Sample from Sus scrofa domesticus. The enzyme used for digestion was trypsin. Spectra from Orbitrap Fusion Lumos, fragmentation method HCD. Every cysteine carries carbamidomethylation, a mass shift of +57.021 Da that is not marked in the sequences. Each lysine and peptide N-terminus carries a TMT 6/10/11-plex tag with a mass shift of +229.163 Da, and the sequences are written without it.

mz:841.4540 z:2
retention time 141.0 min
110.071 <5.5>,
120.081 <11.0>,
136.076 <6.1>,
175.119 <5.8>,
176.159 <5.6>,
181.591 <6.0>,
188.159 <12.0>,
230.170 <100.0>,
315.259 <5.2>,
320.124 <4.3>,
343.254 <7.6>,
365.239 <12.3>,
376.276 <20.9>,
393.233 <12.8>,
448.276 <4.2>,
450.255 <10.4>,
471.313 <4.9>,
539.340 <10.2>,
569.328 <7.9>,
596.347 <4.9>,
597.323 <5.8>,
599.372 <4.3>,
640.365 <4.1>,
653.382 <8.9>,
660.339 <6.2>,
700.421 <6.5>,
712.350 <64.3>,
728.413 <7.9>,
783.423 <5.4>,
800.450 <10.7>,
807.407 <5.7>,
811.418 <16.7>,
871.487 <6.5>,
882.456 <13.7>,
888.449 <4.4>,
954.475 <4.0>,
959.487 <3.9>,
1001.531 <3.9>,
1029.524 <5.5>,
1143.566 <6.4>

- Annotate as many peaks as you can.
  376.276 is y1 +K | 539.340 is y2 +Y | 653.382 is y3 +N | 800.450 is y4 +F | 871.487 is y5 +A | 393.233 is b1 +Y | 450.255 is b2 +G | 597.323 is b3 +F | 712.350 is b4 +D | 811.418 is b5 +V | 882.456 is b6 +A | 1029.524 is b7 +F | 1143.566 is b8 +N | 783.423 is y4-NH3 | 365.239 is a1 | 569.328 is a3 | 1001.531 is a7 | 320.124 is internal-GFD | 120.081 is imm(F) | 136.076 is imm(Y) | 230.170 is whole tag

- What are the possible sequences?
  YGFDVAFNYK
Confidence: secure

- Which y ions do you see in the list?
  y1, y2, y3, y4 and y5.

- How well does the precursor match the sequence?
  The computed m/z is 841.4531; the error is therefore +1.0 ppm.

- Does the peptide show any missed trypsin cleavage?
  Count: 0.

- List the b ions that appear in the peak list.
  b1, b2, b3, b4, b5, b6, b7 and b8.